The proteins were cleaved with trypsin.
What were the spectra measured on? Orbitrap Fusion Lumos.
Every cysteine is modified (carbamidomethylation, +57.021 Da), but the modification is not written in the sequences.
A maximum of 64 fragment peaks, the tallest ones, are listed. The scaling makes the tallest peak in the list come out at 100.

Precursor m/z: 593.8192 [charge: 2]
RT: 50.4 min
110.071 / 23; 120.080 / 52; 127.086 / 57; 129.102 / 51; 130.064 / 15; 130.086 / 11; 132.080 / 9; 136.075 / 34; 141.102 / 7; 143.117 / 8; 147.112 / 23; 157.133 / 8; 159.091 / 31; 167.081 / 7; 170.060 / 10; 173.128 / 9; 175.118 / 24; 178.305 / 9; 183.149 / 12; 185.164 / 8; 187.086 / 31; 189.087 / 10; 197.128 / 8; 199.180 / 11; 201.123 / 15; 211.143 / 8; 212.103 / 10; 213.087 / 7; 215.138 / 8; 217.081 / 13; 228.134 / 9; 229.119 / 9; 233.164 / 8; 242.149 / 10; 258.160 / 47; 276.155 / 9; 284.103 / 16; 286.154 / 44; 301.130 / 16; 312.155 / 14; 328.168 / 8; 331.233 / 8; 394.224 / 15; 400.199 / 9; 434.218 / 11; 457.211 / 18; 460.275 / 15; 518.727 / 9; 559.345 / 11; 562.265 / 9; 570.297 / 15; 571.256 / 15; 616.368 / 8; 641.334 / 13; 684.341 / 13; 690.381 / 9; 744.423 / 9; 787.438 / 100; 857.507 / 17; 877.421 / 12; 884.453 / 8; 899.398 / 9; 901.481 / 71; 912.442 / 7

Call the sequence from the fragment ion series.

Precursor neutral mass is 1185.624 Da (m/z 593.8192, charge state 2+).

y ladder from the C-terminus, baseline water + proton = 19.018:
y1 147.112: +128.094 = K
y3 331.233: +184.121 = a mass that would fit A + L/I
y4 460.275: +129.042 = E
y5 559.345: +99.070 = V
y6 690.381: +131.036 = M
y7 787.438: +97.057 = P
y8 901.481: +114.043 = N
Step from the final y ion to the whole peptide (MH+): 285.15 = a mass that would fit E + R, or V + W

With a proton (1.007) as the starting point, the b ladder from the N-terminus reads:
b2 286.154: +285.147 = a mass that would fit E + R, or V + W
b3 400.199: +114.045 = N

These steps get as far as [285.147 Da]NPMVE[184.121 Da]K, leaving the gaps open.

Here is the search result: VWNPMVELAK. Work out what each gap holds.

285.147: VW, 285.148 by calculation
184.121: LA, 184.121 by calculation
The whole peptide comes to 1185.622 Da, against 1185.624 measured.

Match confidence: high, 99%
Assigned peaks:
* 129.102 = y1-H2O
* 130.086 = y1-NH3
* 147.112 = y1
* 159.091 = immonium W
* 201.123 = y2-NH3
* 258.160 = a2
* 286.154 = b2
* 328.168 = int(PMV)
* 331.233 = y3
* 394.224 = y7^2+
* 400.199 = b3
* 457.211 = int(PMVE)
* 460.275 = y4
* 559.345 = y5
* 570.297 = int(PMVEL)
* 641.334 = int(PMVELA)
* 690.381 = y6
* 787.438 = y7
* 884.453 = y8-NH3
* 901.481 = y8